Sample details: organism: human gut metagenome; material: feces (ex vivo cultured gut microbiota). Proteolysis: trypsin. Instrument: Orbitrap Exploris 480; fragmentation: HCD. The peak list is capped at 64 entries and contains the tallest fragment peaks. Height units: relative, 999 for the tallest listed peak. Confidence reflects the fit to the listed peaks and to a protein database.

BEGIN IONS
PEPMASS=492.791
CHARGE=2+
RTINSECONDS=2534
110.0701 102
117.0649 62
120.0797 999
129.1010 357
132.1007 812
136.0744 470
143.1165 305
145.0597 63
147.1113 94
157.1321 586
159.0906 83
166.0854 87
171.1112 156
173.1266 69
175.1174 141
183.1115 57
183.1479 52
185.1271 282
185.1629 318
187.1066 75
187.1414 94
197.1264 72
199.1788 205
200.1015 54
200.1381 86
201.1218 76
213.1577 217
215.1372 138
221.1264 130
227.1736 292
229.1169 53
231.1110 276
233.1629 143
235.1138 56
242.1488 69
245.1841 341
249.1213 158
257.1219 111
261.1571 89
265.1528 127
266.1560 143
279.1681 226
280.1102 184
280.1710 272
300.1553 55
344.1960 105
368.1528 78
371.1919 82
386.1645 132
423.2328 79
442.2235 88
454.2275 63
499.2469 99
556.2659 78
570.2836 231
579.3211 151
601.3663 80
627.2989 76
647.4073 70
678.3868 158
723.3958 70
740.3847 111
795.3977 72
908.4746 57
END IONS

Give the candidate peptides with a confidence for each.
AIEGAQIGIL [very strong]

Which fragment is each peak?
132.1007 -> y1, 157.1321 -> a2, 185.1271 -> b2, 227.1736 -> y2-H2O, 245.1841 -> y2, 257.1219 -> int GAQ, 300.1553 -> int IEG, 371.1919 -> b4, 386.1645 -> int EGAQ, 442.2235 -> b5, 570.2836 -> b6, 740.3847 -> b8

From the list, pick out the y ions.
y1 and y2.

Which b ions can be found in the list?
b2, b4, b5, b6 and b8.

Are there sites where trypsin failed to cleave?
It has none.

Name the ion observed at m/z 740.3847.
The peak at m/z 740.3847 comes from b8, that is, the first 8 residues (AIEGAQIG), charge 1+.